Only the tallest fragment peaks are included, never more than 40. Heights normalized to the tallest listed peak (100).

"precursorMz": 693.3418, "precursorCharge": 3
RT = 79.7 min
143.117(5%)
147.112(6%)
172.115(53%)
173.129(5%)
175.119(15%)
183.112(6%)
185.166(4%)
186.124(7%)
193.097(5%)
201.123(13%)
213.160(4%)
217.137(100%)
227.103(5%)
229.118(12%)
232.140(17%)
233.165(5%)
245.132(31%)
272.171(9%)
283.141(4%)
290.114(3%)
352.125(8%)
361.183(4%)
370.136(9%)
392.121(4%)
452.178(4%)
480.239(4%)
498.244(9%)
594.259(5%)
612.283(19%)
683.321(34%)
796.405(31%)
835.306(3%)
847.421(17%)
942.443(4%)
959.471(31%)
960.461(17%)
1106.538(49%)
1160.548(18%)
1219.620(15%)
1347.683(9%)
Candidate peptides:
1. MIVENGSGALFYLANHEGR	99%
Modified residues: none; Elemental formula: C91H140N26O28S; Monoisotopic mass: 2077.0051 Da; Error: -0.7 ppm; Matched intensity: 67%; From protein: GTP cyclohydrolase II (BG04_4261, A0A0B6AQQ6); Residues: 124-142; Species: Priestia megaterium; Neutral mass: 2077.004 Da; Residues whose order the peaks leave open: M1-I2, V3-S7, G8-A9
Interpreted peaks:
  217.137 a2
  1106.538 y9
  683.321 y6
  959.471 y8
  245.132 b2
  796.405 y7
  612.283 y5
  232.140 y2
  175.119 y1
  1219.620 y10
  201.123 VE-CO internal
  229.118 VE internal
  498.244 y4
  1347.683 y12
  213.160 IV internal
  942.443 y8-NH3
  361.183 y3
  185.166 IV-CO internal
  480.239 y8^2

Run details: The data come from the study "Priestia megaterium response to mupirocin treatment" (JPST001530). The material is from Priestia megaterium NBRC 15308 = ATCC 14581. Conditions of this sample: strain: NBRC 15308 (ATCC 14581). Digestion was done with trypsin. Instrument for these spectra: Q Exactive.